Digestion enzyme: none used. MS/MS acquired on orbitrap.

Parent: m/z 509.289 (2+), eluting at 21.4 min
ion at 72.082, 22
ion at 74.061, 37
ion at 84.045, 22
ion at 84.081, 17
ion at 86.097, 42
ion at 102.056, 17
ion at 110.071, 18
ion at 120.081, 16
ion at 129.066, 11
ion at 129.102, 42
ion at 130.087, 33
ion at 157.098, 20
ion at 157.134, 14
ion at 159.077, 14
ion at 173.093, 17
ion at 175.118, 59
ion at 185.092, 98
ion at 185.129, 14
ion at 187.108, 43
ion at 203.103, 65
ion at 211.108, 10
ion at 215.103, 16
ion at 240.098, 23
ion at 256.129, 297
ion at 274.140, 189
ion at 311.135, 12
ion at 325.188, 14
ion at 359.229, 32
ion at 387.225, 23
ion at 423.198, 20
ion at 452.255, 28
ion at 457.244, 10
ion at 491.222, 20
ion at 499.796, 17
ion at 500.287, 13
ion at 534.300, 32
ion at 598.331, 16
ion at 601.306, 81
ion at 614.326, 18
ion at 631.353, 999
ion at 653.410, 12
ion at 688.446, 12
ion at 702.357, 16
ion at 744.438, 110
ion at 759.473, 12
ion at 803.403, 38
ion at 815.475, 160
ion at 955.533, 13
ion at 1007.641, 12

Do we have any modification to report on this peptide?
Nope.

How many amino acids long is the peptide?
10 residues.

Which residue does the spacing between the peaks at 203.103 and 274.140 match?
Delta = 71.037; match: alanine (A) (residue mass 71.037).

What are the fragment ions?
631.353: y6, 256.129: b3-H2O, 274.140: b3, 815.475: y8, 744.438: y7, 185.092: b2-H2O, 203.103: b2, 175.118: y1, 86.097: imm(L/I), 74.061: a1, 359.229: a4, 534.300: y5, 387.225: b4, 614.326: y6-NH3, 84.081: imm(K-NH3), 173.093: int TA, 157.134: int AL-CO, 185.129: int AL, 500.287: p-H2O^2, 457.244: int PGSSK

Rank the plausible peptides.
#1 TTALPGSSKR (0.99)

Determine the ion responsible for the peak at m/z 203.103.
That's b2 at m/z 203.103, in other words the first 2 residues (TT), charge 1+.

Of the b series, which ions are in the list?
b2, b3 and b4.

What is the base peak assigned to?
m/z 631.353 = y6; the last 6 residues (PGSSKR), charge 1+.

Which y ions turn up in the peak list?
y1, y5, y6, y7 and y8.